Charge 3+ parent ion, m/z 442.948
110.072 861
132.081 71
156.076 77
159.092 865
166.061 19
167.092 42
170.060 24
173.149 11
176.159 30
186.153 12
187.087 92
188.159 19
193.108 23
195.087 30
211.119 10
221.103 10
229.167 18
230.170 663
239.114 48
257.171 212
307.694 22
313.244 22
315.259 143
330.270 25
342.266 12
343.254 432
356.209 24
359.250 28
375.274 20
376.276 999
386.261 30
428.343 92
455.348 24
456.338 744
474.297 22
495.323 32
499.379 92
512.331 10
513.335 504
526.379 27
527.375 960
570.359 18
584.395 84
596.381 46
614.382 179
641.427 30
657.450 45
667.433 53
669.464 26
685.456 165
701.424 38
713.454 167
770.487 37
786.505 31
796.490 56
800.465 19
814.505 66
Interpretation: [TMT6plex]-LLAWTHK[TMT6plex]
Match probability: 99%
Competing matches: none
Modified residues: a TMT 6/10/11-plex tag on the N-terminus and a TMT 6/10/11-plex tag on K7 | Backbone bonds with an ion: 6 of 6 | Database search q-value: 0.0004 | Protein match: Pyridoxal kinase (PDXK, O00764) | Residues: 241-247 | Measured neutral mass: 1325.822 Da | Specificity: one end was not made by the enzyme | Order taken from the database: none
Matched peaks: imm. H (110.072), imm. W (159.092), int. TH-CO (211.119), int. TH-H2O (221.103), whole tag (230.170), int. TH (239.114), y2 2+ (257.171), y3 2+ (307.694), a1 (315.259), b1 (343.254), y1-NH3 (359.250), y1 (376.276), a2 (428.343), b2 (456.338), y2-H2O (495.323), a3 (499.379), y2 (513.335), b3 (527.375), y3 (614.382), a4 (685.456), b4 (713.454), a5 (786.505), b5-H2O (796.490), y4 (800.465), b5 (814.505)

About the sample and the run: The sample material stems from Homo sapiens. The sample: material: lysate mix of HEK293, K-562, HepG2 cells and placenta; method: kinobeads pull-down, TMT labelled. Digestion protease: trypsin.